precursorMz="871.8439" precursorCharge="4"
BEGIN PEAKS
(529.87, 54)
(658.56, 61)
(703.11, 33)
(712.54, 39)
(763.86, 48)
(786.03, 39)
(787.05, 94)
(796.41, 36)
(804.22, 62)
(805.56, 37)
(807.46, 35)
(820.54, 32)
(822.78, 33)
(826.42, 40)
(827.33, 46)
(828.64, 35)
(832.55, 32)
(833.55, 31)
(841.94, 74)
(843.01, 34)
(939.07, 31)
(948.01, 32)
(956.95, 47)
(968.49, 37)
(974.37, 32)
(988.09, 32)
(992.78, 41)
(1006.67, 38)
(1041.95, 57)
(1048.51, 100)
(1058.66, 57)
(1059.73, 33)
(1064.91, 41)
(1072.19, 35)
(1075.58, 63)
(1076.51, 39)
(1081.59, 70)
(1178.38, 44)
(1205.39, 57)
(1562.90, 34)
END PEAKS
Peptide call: C(+57.02)SDGYYGDSTAGTSSDC(+57.02)QPC(+57.02)PC(+57.02)PGGSSC(+57.02)AVVPK
Assignment confidence: about even
Other possibilities: none in contention
Neutral mass: 3483.346 Da
Assigned peaks: 787.05 y15(2+), 948.01 b18-18(2+), 956.95 b18(2+), 1058.66 y11, 1059.73 y11+i, 1075.58 y20(2+)

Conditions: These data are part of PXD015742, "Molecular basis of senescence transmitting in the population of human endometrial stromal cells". Origin (species): Homo sapiens. Conditions of this sample: strain: endometrial stromal cells from menstrual blood; material: conditioned medium (secretome); treatment: sublethal H2O2 oxidative stress (senescent); time: 7 days after oxidative stress; medium: serum-free DMEM/F12, 16 h conditioning. Digestion: trypsin. Analysis was carried out on LTQ Orbitrap Velos. Expect fragment mass errors of up to 0.5 m/z.